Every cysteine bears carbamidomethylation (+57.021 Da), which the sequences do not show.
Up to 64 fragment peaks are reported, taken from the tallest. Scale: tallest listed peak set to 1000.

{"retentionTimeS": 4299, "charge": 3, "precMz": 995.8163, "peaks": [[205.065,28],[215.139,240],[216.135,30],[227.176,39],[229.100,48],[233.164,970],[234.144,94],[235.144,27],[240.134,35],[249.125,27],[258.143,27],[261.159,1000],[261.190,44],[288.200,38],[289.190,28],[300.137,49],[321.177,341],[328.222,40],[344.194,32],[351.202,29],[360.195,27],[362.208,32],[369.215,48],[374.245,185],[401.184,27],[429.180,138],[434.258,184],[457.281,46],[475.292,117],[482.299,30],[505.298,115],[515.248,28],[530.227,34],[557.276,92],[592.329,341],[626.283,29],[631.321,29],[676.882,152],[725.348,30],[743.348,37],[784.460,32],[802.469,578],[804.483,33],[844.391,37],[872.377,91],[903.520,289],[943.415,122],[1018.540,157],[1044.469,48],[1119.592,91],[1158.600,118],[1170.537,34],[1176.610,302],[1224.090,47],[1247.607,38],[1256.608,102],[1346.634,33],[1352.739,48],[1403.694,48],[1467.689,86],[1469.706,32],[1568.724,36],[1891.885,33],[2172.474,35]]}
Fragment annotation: 234.144 [y2], 321.177 [y3], 434.258 [y4], 505.298 [y5], 592.329 [y6], 802.469 [y8], 903.520 [y9], 1018.540 [y10], 1119.592 [y11], 1176.610 [y12], 1467.689 [y15], 1568.724 [y16], 261.159 [b2], 374.245 [b3], 475.292 [b4], 216.135 [y2-H2O], 784.460 [y8-H2O], 1158.600 [y12-H2O], 1403.694 [y15-CH4SO], 725.348 [y15-H2O 2+], 457.281 [b4-H2O], 233.164 [a2], 205.065 [int. M(+15.99)G], 215.139 [int. LT], 227.176 [int. LL], 229.100 [int. PM], 240.134 [int. EK-H2O], 258.143 [int. EK], 300.137 [int. PMA], 328.222 [int. LLT], 369.215 [int. PISA], 401.184 [int. TPMA], 429.180 [int. PMAE], 482.299 [int. PISAL], 557.276 [int. PMAEK]
Proposed sequence: FLLTPMAEKGEEATGSM(+15.99)GTDTPISALSSK - 90% or FLLTPM(+15.99)AEKGEEATGSMGTDTPISALSSK - 10%
Same sequence; the site is what is uncertain.
Mods: oxidation on M17
Matched intensity: 82%
Backbone bonds with an ion: 15 of 28
From protein: Glutamate synthase [NADPH] large chain (SAMN04488557_0569, A0A1I7MWJ5)
Protein positions: 499-527
Neutral mass: 2984.427 Da

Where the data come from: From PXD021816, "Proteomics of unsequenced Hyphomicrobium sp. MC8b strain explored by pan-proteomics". Sample source (organism): Hyphomicrobium sp. MC8b. Experimental condition: strain: MC8b; material: cells; medium: mineral minimal medium; time: exponential phase; genome: PRJEB40967. Digestion enzyme: trypsin. Measured on Q Exactive HF.